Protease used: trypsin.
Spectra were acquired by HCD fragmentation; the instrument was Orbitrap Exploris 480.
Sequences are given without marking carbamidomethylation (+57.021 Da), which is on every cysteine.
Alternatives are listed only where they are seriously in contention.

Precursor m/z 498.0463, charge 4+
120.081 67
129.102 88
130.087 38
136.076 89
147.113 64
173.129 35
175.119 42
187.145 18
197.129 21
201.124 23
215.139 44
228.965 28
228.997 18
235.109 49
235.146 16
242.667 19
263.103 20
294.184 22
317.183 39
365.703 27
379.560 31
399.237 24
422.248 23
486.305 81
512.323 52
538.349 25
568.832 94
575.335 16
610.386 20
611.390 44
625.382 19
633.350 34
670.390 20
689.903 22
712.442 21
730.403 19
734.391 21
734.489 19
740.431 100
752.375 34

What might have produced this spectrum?
* IRELVELPLRHPELFK [99%]

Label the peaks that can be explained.
120.081 immonium F; 129.102 y1-H2O; 130.087 y1-NH3; 147.113 y1; 294.184 y2; 317.183 y5(2+); 379.560 y9(3+); 399.237 b3; 512.323 b4; 568.832 y9(2+); 610.386 b10(2+); 611.390 b5; 625.382 y10(2+); 633.350 y5; 670.390 b11-NH3(2+); 689.903 y11(2+); 712.442 a6; 730.403 int. PLRHPE; 740.431 b6

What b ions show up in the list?
b3, b4, b5, b6 and b10.